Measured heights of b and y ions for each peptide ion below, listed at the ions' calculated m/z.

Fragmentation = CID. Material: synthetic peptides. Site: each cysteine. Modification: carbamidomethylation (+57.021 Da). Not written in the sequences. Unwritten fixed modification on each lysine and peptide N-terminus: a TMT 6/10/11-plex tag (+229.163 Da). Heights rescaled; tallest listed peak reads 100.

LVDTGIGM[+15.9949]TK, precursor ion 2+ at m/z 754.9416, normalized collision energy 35
343.254 <14> = b1;
376.276 <8> = y1;
442.323 <18> = b2;
477.323 <6> = y2;
557.350 <100> = b3;
624.359 <3> = y3;
658.397 <9> = b4;
681.380 <16> = y4;
715.419 <13> = b5;
794.464 <3> = y5;
828.503 <20> = b6;
851.486 <10> = y6;
885.524 <7> = b7;
952.534 <66> = y7;
1032.560 <3> = b8;
1067.560 <15> = y8;
1133.607 <3> = b9;
1166.629 <13> = y9

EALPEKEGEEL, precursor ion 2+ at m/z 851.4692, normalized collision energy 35
359.213 <25> = b1;
430.250 <46> = b2;
543.334 <55> = b3;
563.847 <14> = b6^2;
580.306 <3> = y8^2;
628.369 <37> = b7^2;
640.387 <2> = b4;
656.879 <11> = b8^2;
721.401 <42> = b9^2;
769.429 <14> = b5;
785.922 <52> = b10^2;
933.509 <20> = y6;
1062.552 <3> = y7;
1126.687 <2> = b6;
1159.604 <100> = y8;
1272.688 <13> = y9;
1343.726 <16> = y10

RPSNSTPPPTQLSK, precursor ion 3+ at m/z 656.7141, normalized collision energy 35
342.703 <2> = b4^2;
376.276 <10> = y1;
386.271 <7> = b1;
436.743 <11> = b6^2;
451.779 <6> = y6^2;
463.308 <63> = y2;
485.269 <9> = b7^2;
500.305 <46> = y7^2;
533.796 <30> = b8^2;
548.832 <100> = y8^2;
570.356 <2> = b3;
576.392 <24> = y3;
582.322 <8> = b9^2;
599.356 <3> = y9^2;
632.846 <16> = b10^2;
642.872 <3> = y10^2;
684.399 <2> = b4;
696.875 <33> = b11^2;
704.450 <10> = y4;
743.409 <1> = y12^2;
753.417 <25> = b12^2;
771.431 <2> = b5;
791.936 <6> = y13^2;
796.933 <9> = b13^2;
805.498 <13> = y5;
872.479 <48> = b6;
902.551 <27> = y6;
969.531 <2> = b7;
999.604 <21> = y7;
1096.656 <10> = y8;
1197.704 <1> = y9;
1264.685 <2> = b10

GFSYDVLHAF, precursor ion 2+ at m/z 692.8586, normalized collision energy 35
374.182 <9> = y3;
487.266 <2> = y4;
521.292 <1> = b3;
574.801 <100> = b8^2;
586.335 <6> = y5;
610.319 <82> = b9^2;
799.382 <27> = b5;
898.451 <23> = b6;
1011.535 <73> = b7

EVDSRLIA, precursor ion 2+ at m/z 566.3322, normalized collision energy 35
359.213 <10> = b1;
408.724 <15> = b5^2;
458.281 <8> = b2;
465.266 <11> = b6^2;
472.324 <1> = y4;
521.808 <17> = b7^2;
559.356 <100> = y5;
573.308 <91> = b3;
660.340 <1> = b4;
674.383 <2> = y6;
773.452 <4> = y7

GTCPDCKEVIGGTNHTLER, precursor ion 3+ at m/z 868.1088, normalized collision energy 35
287.192 <1> = b1;
388.239 <4> = b2;
417.246 <3> = y3;
464.236 <1> = y8^2;
518.293 <3> = y4;
548.270 <10> = b3;
549.289 <2> = y10^2;
598.823 <2> = y11^2;
639.323 <8> = b7^2;
655.352 <6> = y5;
663.344 <2> = y12^2;
703.844 <44> = b8^2;
753.378 <45> = b9^2;
760.350 <63> = b5;
769.395 <6> = y6;
809.920 <52> = b10^2;
838.431 <18> = b11^2;
841.973 <12> = y13^2;
917.466 <4> = b13^2;
920.380 <1> = b6;
921.988 <100> = y14^2;
927.464 <5> = y8;
974.487 <14> = b14^2;
979.502 <1> = y15^2;
984.486 <25> = y9;
1028.028 <18> = y16^2;
1043.016 <6> = b15^2;
1097.570 <16> = y10;
1108.043 <6> = y17^2;
1150.082 <9> = b17^2;
1158.567 <6> = y18^2;
1196.638 <12> = y11;
1214.604 <57> = b18^2;
1277.638 <1> = b7;
1325.681 <4> = y12;
1406.681 <3> = b8;
1505.749 <3> = b9

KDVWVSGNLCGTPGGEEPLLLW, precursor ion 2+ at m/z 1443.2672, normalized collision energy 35
587.428 <7> = b1;
641.402 <13> = y5;
702.455 <31> = b2;
770.445 <3> = y6;
801.523 <15> = b3;
837.956 <4> = b11^2;
888.479 <15> = b12^2;
956.509 <2> = y8;
965.516 <7> = b14^2;
987.603 <24> = b4;
994.027 <4> = b15^2;
1013.530 <1> = y9;
1058.548 <37> = b16^2;
1086.671 <43> = b5;
1110.583 <43> = y10;
1123.070 <57> = b17^2;
1171.596 <23> = b18^2;
1173.703 <14> = b6;
1211.631 <3> = y11;
1228.138 <52> = b19^2;
1230.725 <9> = b7;
1268.652 <4> = y12;
1284.680 <78> = b20^2;
1341.222 <52> = b21^2;
1344.768 <24> = b8;
1457.852 <20> = b9;
1541.767 <2> = y14;
1617.882 <16> = b10;
1674.904 <13> = b11;
1712.831 <2> = y16;
1775.951 <100> = b12;
1799.863 <3> = y17;
1930.026 <5> = b14;
1987.047 <4> = b15

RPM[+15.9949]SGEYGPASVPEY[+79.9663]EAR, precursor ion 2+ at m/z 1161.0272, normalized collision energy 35
375.199 <2> = y3;
386.271 <32> = b1;
483.324 <2> = b2;
610.800 <1> = b9^2;
618.228 <22> = y4;
628.271 <1> = y11^2;
630.359 <5> = b3;
717.392 <7> = b4;
747.271 <5> = y5;
774.413 <6> = b5;
787.895 <6> = b13^2;
802.835 <1> = y14^2;
844.324 <100> = y6;
846.351 <4> = y15^2;
903.456 <38> = b6;
919.869 <4> = y16^2;
943.392 <27> = y7;
968.395 <6> = y17^2;
1030.424 <27> = y8;
1038.453 <2> = b16^2;
1066.519 <45> = b7;
1073.971 <17> = b17^2;
1101.461 <13> = y9;
1123.540 <30> = b8;
1198.514 <22> = y10;
1220.593 <3> = b9;
1255.535 <29> = y11;
1291.630 <19> = b10;
1378.662 <12> = b11;
1418.599 <31> = y12;
1477.731 <59> = b12;
1547.641 <2> = y13;
1574.783 <2> = b13;
1604.663 <5> = y14;
1691.695 <12> = y15;
1703.826 <11> = b14;
1838.730 <6> = y16;
1935.783 <32> = y17;
1946.856 <1> = b15

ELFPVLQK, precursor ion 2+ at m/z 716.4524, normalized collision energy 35
359.213 <27> = b1;
376.276 <10> = y1;
472.297 <41> = b2;
480.808 <1> = y6^2;
504.334 <13> = y2;
617.418 <18> = y3;
619.365 <67> = b3;
813.540 <100> = y5;
815.486 <13> = b5;
928.570 <8> = b6;
960.608 <27> = y6;
1056.629 <7> = b7;
1073.692 <18> = y7

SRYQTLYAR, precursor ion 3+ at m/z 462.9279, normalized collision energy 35
175.119 <17> = y1;
237.155 <11> = b2^2;
246.156 <7> = y2;
261.655 <1> = y4^2;
317.202 <3> = b1;
318.687 <4> = b3^2;
376.208 <2> = y6^2;
382.716 <5> = b4^2;
409.219 <43> = y3;
433.240 <11> = b5^2;
473.303 <1> = b2;
489.782 <29> = b6^2;
522.303 <29> = y4;
535.791 <3> = y8^2;
571.314 <100> = b7^2;
606.832 <84> = b8^2;
623.351 <32> = y5;
636.367 <8> = b3;
751.410 <5> = y6;
914.473 <5> = y7;
978.557 <5> = b6;
1141.620 <1> = b7

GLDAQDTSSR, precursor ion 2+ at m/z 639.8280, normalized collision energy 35
262.151 <1> = y2;
287.192 <6> = b1;
349.183 <2> = y3;
400.276 <8> = b2;
450.231 <96> = y4;
515.303 <96> = b3;
565.258 <5> = y5;
586.340 <14> = b4;
693.316 <2> = y6;
714.398 <13> = b5;
764.353 <80> = y7;
829.425 <100> = b6;
879.380 <8> = y8;
930.473 <7> = b7;
992.464 <4> = y9;
1017.505 <4> = b8;
1104.537 <7> = b9

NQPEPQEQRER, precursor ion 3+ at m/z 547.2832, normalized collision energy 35
175.119 <4> = y1;
230.635 <1> = y3^2;
294.664 <6> = y4^2;
304.162 <1> = y2;
344.213 <3> = b1;
472.272 <100> = b2;
584.789 <4> = y9^2;
588.321 <2> = y4;
668.844 <4> = b9^2;
698.367 <34> = b4;
733.365 <17> = b10^2;
942.475 <2> = y7;
1052.521 <2> = b7

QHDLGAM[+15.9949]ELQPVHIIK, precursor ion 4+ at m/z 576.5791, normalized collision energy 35
247.172 <1> = y4^3;
248.147 <11> = b2^2;
305.661 <67> = b3^2;
358.229 <8> = b1;
362.203 <43> = b4^2;
370.255 <36> = y4^2;
376.276 <28> = y1;
390.714 <89> = b5^2;
419.789 <3> = y5^2;
426.232 <71> = b6^2;
435.941 <1> = y9^3;
468.316 <67> = y6^2;
484.953 <20> = y10^3;
489.360 <71> = y2;
495.288 <17> = b2;
499.750 <48> = b7^2;
508.632 <12> = y11^3;
527.639 <8> = y12^3;
532.345 <21> = y7^2;
564.271 <37> = b8^2;
565.334 <17> = y13^3;
567.958 <15> = b13^3;
588.887 <48> = y8^2;
602.444 <37> = y3;
603.676 <15> = y14^3;
605.652 <29> = b14^3;
610.315 <32> = b3;
620.813 <31> = b9^2;
643.347 <4> = b15^3;
649.363 <3> = y15^3;
653.408 <76> = y9^2;
684.843 <72> = b10^2;
723.399 <20> = b4;
726.926 <83> = y10^2;
733.369 <5> = b11^2;
739.503 <23> = y4;
762.445 <23> = y11^2;
780.420 <12> = b5;
782.903 <24> = b12^2;
790.955 <100> = y12^2;
838.571 <3> = y5;
847.497 <15> = y13^2;
851.457 <20> = b6;
905.011 <3> = y14^2;
935.624 <16> = y6;
998.493 <1> = b7;
1063.682 <1> = y7;
1240.619 <1> = b9